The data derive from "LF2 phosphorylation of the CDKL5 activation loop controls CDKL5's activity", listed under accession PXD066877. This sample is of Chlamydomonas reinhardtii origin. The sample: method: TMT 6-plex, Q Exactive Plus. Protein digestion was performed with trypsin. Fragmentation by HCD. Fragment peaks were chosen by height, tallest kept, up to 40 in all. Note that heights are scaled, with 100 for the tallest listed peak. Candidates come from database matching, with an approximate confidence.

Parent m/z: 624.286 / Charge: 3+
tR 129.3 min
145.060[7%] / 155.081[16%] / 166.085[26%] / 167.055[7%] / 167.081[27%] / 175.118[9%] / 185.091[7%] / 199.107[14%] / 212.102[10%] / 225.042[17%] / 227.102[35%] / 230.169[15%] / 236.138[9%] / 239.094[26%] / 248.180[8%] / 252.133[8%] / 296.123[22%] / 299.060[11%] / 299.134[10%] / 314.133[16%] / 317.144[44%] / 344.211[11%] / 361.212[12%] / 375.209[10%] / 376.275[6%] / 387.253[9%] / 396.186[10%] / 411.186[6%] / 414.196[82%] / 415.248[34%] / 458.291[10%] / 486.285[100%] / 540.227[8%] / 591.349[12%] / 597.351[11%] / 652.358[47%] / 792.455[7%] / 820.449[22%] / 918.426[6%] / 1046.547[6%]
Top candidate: (+229.16)-NAAPS(+79.97)PAPEPSEPPGGS - near certain, 99%
Mods: a TMT 6/10/11-plex tag on the N-terminus and phosphorylation on S5
Chemical formula: C74[13C]4H121N19[15N]O31P
Calculated monoisotopic mass: 1869.8349 Da
Explained intensity: 77%
Cleavages seen: 6 of 16
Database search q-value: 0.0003
Source protein: Uncharacterized protein (CHLRE_14g618300v5, A0A2K3CXT5)
Taxon: Chlamydomonas reinhardtii
Neutral mass: 1869.836 Da
Order not fixed by the main ion series: P4-A7, P8-E12, P14-S17
Identified fragments: 145.060 y2-18, 155.081 internal-PG, 167.081 internal-PS-18, 185.091 internal-PS, 199.107 internal-PE-28, 212.102 internal-PGG, 227.102 internal-PE, 230.169 tag ion, 252.133 internal-PPG, 296.123 internal-EPS-18, 299.134 y4-18, 314.133 internal-EPS, 317.144 y4, 344.211 b1, 387.253 a2, 396.186 y5-18, 411.186 internal-PEPS, 414.196 y5, 415.248 b2, 458.291 a3, 486.285 b3, 540.227 internal-PEPSE, 652.358 b5-98, 820.449 b7-98, 918.426 b7, 1046.547 b9-98